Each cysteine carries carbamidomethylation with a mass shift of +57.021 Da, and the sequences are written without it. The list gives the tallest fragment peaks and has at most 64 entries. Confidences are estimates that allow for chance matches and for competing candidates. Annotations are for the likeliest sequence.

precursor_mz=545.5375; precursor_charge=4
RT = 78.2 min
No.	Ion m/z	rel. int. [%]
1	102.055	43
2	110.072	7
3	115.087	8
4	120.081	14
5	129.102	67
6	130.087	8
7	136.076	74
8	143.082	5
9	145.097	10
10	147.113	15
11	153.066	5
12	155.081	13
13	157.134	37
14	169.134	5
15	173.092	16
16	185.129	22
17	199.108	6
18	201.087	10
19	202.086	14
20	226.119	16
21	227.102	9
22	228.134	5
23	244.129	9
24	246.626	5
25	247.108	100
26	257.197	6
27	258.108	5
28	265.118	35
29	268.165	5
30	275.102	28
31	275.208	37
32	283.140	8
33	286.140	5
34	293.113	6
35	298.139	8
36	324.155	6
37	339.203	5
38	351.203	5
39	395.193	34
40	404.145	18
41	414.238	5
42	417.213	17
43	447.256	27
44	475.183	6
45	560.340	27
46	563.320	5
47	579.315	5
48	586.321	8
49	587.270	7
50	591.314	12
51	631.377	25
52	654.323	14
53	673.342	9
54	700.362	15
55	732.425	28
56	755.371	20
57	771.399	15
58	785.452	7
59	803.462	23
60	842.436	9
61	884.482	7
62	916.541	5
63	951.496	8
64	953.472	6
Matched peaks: 147.113 = y1+ | 275.208 = y2+ | 447.256 = y4+ | 560.340 = y5+ | 631.377 = y6+ | 732.425 = y7+ | 803.462 = y8+ | 916.541 = y9+ | 293.113 = b2+ | 129.102 = y1-H2O+ | 130.087 = y1-NH3+ | 257.197 = y2-H2O+ | 785.452 = y8-H2O+ | 275.102 = b2-H2O+ | 404.145 = b3-H2O+ | 475.183 = b4-H2O+ | 102.055 = a1+ | 265.118 = a2+ | 226.119 = int. ATA-H2O | 244.129 = int. ATA | 258.108 = int. DAA | 286.140 = int. LGD | 136.076 = imm(Y)
Rank 1: EYEAALNSKDAALATALGDKK
P(correct): 0.90
Intensity explained: 50% | Bond coverage: 9 of 20 | Protein: Lamin-B1 (LMNB1, P20700) | Taxon: Homo sapiens | Residues the ladder does not order: E1-Y2, E3-A12, G18-D19

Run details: Source species: Homo sapiens. The study maps proteome changes in primary human peripheral blood mononuclear cells upon inflammatory stimulation and subsequent dexamethasone treatment. This dataset holds the nuclear protein fraction of untreated control cells from three donors, each split into four fractions and measured twice. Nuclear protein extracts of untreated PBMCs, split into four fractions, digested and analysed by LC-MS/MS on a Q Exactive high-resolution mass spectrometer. The sample: material: peripheral blood mononuclear cells; treatment: untreated control; extract: nuclear proteins; method: Q Exactive LC-MS/MS. Protease: trypsin. Fragmentation type: HCD.